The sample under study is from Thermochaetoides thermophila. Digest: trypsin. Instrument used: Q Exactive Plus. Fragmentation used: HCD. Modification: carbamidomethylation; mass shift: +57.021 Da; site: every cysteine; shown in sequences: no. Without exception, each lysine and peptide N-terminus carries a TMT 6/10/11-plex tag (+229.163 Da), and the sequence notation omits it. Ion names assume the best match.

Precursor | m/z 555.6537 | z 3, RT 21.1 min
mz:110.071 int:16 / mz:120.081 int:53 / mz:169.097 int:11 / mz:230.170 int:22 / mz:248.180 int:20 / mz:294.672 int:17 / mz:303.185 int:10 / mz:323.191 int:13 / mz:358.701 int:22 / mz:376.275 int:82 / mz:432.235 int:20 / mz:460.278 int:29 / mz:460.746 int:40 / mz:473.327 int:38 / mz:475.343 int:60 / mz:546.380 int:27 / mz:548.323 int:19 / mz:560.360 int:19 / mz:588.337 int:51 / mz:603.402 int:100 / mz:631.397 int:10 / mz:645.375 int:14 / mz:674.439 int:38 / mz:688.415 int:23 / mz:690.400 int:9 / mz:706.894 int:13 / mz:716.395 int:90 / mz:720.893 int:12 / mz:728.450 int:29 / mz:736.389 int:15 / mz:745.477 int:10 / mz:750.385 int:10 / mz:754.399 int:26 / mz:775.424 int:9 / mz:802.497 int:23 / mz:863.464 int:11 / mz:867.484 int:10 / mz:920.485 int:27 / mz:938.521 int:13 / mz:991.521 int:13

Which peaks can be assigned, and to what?
- immonium F, 120.08
- whole tag, 230.17
- y1, 376.28
- b2, 460.28
- y2, 475.34
- y3, 546.38
- b3, 588.34
- y4, 603.40
- y5, 674.44
- b4, 716.40
- y6-NH3, 728.45
- y6, 745.48
- y7, 802.50
- b5, 863.46
- b6, 920.49
- b7, 991.52

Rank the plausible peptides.
MVQQFGAAGAVK (prob. 99%)

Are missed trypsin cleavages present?
It has none.

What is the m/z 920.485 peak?
What appears at m/z 920.485 is b6, namely the first 6 residues (MVQQFG), charge 1+.